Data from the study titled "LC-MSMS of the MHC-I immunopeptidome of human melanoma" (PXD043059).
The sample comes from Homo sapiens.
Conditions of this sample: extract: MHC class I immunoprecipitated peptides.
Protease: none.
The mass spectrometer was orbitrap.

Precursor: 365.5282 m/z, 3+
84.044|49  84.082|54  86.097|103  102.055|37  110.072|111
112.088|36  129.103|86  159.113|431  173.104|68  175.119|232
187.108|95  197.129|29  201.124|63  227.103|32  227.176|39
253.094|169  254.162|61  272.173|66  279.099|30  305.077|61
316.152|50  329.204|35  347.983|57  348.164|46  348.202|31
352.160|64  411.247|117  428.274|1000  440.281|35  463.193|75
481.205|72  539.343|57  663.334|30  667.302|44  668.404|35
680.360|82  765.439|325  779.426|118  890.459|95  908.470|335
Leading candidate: SVEVHDPRR, near certain
Mods: none; Monoisotopic mass: 1093.5629 Da; Intensity explained: 71%; Bonds covered: 5 of 8; Protein match: FERM domain-containing protein 4A (FRMD4A, Q9P2Q2); Taxon: Homo sapiens; Observed mass: 1093.563 Da; Residues the ladder does not order: S1-V2, H5-D6, P7-R8
Marked peaks: 84.044 immonium E-H2O | 102.055 immonium E | 110.072 immonium H | 112.088 immonium R-NH3 | 159.113 a2 | 175.119 y1 | 187.108 b2 | 253.094 internal HD | 254.162 internal PR | 316.152 b3 | 352.160 internal VHD | 411.247 y3-NH3 | 428.274 y3 | 481.205 internal EVHD | 663.334 y5-NH3 | 667.302 b6 | 680.360 y5 | 779.426 y6 | 890.459 y7-H2O | 908.470 y7